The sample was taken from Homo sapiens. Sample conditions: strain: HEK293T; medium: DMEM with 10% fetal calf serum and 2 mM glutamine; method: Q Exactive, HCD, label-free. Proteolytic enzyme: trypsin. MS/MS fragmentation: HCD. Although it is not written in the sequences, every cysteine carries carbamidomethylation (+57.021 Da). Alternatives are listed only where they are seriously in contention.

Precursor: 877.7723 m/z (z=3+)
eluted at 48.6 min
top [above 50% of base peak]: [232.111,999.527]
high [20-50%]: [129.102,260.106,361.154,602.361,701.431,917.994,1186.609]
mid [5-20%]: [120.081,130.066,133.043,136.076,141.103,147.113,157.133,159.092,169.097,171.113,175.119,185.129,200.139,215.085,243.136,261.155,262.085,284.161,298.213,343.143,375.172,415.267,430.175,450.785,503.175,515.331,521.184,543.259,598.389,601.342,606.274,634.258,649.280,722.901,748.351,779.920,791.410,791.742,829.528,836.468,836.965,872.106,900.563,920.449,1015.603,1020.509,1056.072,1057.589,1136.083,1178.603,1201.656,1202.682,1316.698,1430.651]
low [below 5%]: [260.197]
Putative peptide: CVTCIYYLNKDWDAKVSGGILR
Posterior probability: 99%
Mods: only the fixed ones | Monoisotopic mass: 2630.2985 Da | Matched intensity: 74% | Backbone bonds with an ion: 16 of 21 | From protein: Egl nine homolog 1 (EGLN1, Q9GZT9) | Protein positions: 323-344 | Protein's organism: Homo sapiens | Neutral mass: 2630.295 Da | Order not shown by the fragments: C1-V2, W12-D13, G18-L21
Ions assigned: 175.12: y(1), 515.33: y(5), 602.36: y(6), 701.43: y(7), 829.53: y(8), 415.27: y(8)++, 900.56: y(9), 450.79: y(9)++, 601.34: y(11)++, 1316.70: y(12), 722.90: y(13)++, 779.92: y(14)++, 836.47: y(15)++, 917.99: y(16)++, 999.53: y(17)++, 1056.07: y(18)++, 1136.08: y(19)++, 1186.61: y(20)++, 791.41: y(20)+++, 260.11: b(2), 361.15: b(3), 521.18: b(4), 1430.65: b(11), 343.14: b(3)-H2O, 503.18: b(4)-H2O, 133.04: a(1), 232.11: a(2), 872.11: precursor-NH3+++, 171.11: internal-GI, 200.14: internal-AK, 262.09: internal-TC, 375.17: internal-TCI, 136.08: imm. Y, 159.09: imm. W, 791.74: y(20)+++ 13C, 836.97: y(15)++ 13C